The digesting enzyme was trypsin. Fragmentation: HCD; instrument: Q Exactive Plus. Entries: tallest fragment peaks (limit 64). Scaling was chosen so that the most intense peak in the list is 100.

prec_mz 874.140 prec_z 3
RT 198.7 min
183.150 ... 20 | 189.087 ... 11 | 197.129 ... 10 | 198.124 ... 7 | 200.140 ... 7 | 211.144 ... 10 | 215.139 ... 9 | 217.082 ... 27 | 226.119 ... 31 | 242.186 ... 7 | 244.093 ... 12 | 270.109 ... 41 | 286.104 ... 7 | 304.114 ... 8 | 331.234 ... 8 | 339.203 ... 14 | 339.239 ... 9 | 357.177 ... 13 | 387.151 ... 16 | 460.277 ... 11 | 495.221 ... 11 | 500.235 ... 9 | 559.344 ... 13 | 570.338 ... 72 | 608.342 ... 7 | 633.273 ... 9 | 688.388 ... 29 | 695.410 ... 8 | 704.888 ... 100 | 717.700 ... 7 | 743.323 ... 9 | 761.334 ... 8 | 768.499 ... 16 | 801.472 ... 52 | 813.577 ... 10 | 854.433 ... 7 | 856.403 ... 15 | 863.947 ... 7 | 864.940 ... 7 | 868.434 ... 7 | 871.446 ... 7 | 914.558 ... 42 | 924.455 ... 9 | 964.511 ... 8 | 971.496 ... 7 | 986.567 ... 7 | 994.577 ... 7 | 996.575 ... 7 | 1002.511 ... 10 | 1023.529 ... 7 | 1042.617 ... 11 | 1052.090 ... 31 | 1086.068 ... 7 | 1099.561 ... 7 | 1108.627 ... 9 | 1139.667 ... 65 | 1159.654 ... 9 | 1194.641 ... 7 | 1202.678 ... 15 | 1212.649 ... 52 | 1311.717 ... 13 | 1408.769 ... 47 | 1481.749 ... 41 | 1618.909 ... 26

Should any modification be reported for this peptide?
The answer is no.

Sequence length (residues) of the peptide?
Peptide length = 24 residues.

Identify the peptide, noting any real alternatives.
TDSTLDQLKPIPGDPQLLEVELAK (confidence 0.99)

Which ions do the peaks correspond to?
183.150: int. PI-CO
189.087: a2
197.129: int. TL-H2O
198.124: int. PQ-CO
200.140: y2-H2O
211.144: int. PI
215.139: int. TL
217.082: b2
226.119: int. PQ
242.186: int. LK
244.093: int. DQ
270.109: int. PGD
286.104: b3-H2O
304.114: b3
331.234: y3
339.203: int. PQL
339.239: int. LKP
357.177: int. LDQ
387.151: b4-H2O
460.277: y4
495.221: int. PGDPQ
500.235: b5-H2O
559.344: y5
570.338: y10(2+)
633.273: b6
688.388: y6
704.888: y13(2+)
743.323: b7-H2O
761.334: b7
801.472: y7
856.403: b8-H2O
914.558: y8
994.577: y18(2+)
1002.511: b9
1042.617: y9
1052.090: y19(2+)
1099.561: b10
1108.627: y20(2+)
1139.667: y10
1194.641: b11-H2O
1202.678: y22(2+)
1212.649: b11
1311.717: y12
1408.769: y13
1481.749: b14
1618.909: y15

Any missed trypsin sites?
It has none.

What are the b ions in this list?
b2, b3, b6, b7, b9, b10, b11 and b14.

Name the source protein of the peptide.
Short stop, isoform H (shot, A1Z9J3), residues 7546 to 7569.